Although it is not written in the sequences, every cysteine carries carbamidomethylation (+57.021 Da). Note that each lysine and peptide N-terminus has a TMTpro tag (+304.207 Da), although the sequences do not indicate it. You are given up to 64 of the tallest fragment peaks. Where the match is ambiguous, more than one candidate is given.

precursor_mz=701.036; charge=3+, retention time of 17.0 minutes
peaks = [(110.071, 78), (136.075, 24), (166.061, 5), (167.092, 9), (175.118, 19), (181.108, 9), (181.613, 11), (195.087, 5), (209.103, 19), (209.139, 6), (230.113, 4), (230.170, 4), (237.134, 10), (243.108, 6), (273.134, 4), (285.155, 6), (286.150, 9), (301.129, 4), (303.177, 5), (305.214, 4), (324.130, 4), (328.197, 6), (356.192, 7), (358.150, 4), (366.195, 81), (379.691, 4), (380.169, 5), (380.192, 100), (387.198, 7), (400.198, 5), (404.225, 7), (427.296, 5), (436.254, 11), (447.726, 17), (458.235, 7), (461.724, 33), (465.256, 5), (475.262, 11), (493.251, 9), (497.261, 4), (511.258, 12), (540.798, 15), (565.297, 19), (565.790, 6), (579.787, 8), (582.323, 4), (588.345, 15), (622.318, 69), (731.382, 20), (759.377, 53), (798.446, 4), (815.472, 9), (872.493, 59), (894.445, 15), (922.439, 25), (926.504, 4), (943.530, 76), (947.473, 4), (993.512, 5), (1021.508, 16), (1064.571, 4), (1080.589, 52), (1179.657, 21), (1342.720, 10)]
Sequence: MEGHYVHAGNIIATQR
Reliability: 99%
Calculated mass: 2100.0859 Da
Backbone bonds with an ion: 14 of 15
Source protein: Large ribosomal subunit protein bL27m (MRPL27, Q9P0M9)
Location: 56-71
Taxon: Homo sapiens
Observed mass: 2100.086 Da
Fragment annotation:
b4++	380.192
H immonium	110.071
y9	943.530
b3	622.318
y8	872.493
b4	759.377
y10	1080.589
b5++	461.724
b5	922.439
Y immonium	136.075
y11	1179.657
y13-H2O++	731.382
y1	175.118
internal HA	209.103
b2	565.297
b6	1021.508
y10++	540.798
y5	588.345
a5	894.445
b6++	511.258
y4	475.262
b1	436.254
y12	1342.720
internal VH	237.134
y2-NH3	286.150
internal HA-CO	181.108
y7	815.472
internal GH-CO	167.092
b7++	579.787
internal AGNI	356.192
y3-NH3	387.198
y3	404.225
y4-NH3	458.235
internal AGN	243.108
internal GNI	285.155
internal VH-CO	209.139
y2	303.177
internal HAGN	380.169
internal HYV	400.198
a6	993.512
internal GH	195.087
y7-NH3	798.446
internal HY-CO	273.134
intact tag	305.214
internal TQ	230.113
internal GHY	358.150
internal EGH	324.130
internal HY	301.129
y9-NH3	926.504

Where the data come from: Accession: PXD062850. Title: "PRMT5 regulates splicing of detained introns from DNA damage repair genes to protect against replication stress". The sample material stems from Homo sapiens. Recorded for this sample: material: Merkel cell carcinoma cells. Protein digestion was performed with trypsin. Note that the data were acquired on Orbitrap Eclipse with HCD fragmentation.